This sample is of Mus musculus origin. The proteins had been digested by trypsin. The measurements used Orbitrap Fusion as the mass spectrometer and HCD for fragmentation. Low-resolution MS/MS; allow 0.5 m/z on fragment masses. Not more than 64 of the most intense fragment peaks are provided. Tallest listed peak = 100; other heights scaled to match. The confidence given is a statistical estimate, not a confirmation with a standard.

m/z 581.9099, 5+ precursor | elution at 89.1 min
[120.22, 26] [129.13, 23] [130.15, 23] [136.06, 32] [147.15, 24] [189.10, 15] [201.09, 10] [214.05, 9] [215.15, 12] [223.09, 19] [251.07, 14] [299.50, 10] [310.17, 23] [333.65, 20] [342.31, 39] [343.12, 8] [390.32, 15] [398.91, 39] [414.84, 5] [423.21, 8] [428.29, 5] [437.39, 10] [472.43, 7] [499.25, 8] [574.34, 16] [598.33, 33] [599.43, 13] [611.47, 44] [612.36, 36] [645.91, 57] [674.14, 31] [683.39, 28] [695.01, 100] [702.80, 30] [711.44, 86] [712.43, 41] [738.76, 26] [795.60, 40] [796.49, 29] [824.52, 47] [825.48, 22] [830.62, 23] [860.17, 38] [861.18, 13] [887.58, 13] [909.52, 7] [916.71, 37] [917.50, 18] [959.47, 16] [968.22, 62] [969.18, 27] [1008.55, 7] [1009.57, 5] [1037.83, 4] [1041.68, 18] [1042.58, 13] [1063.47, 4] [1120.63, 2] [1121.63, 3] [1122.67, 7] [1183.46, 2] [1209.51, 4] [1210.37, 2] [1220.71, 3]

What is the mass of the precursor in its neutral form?
Result 2904.513 Da; calc: (m/z − 1.00728) × 5.

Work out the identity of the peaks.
{"y1 +K": 147.15, "y2 +Y": 310.17, "y3 +L": 423.21, "y7++": 437.39, "y11++": 674.14, "y12++ +E": 738.76, "y13++ +N": 795.60, "y14++ +E": 860.17, "y15++ +L": 916.71, "y15+++": 611.47, "y16++ +C": 968.22, "y16+++": 645.91, "y17++ +F": 1041.68, "y17+++": 695.01, "b2 +VN": 214.05, "b5 +LRD": 598.33, "b6 +L": 711.44, "b7 +I": 824.52, "y1-H2O": 129.13, "a6": 683.39, "immonium F": 120.22, "immonium Y": 136.06, "b5 M+1": 599.43, "b6 M+1": 712.43, "b7 M+1": 825.48}

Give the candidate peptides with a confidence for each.
VNLRDLIFCLENERETSHSLLLYK (99%)

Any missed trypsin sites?
2 missed, following R4 and R14.